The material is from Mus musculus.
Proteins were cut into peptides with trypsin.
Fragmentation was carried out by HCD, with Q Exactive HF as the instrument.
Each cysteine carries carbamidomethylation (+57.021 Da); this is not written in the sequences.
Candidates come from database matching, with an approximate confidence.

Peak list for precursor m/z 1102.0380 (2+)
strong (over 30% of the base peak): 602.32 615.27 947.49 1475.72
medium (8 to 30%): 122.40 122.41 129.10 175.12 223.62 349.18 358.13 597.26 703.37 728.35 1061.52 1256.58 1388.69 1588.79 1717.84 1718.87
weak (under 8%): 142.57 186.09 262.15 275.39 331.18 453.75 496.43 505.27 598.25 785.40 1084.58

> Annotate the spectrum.
175.12: y1 +R
262.15: y2 +S
349.18: y3 +S
505.27: y5 +GV
602.32: y6 +P
703.37: y7 +T
947.49: y9 +PF
1061.52: y10 +N
1388.69: y14
1475.72: y15 +S
1588.79: y16 +I
1717.84: y17 +E
186.09: b2 +NA
358.13: b4 +GD
615.27: b6 +KE
728.35: b7 +I
1256.58: b13
331.18: y3-H2O
597.26: b6-H2O
598.25: b6-NH3

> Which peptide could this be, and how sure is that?
NAGDKEISGGNVNPFTPGVSSR
How sure: confident, 99%

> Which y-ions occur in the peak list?
y1, y2, y3, y5, y6, y7, y9, y10, y14, y15, y16 and y17.

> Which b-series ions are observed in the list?
b2, b4, b6, b7 and b13.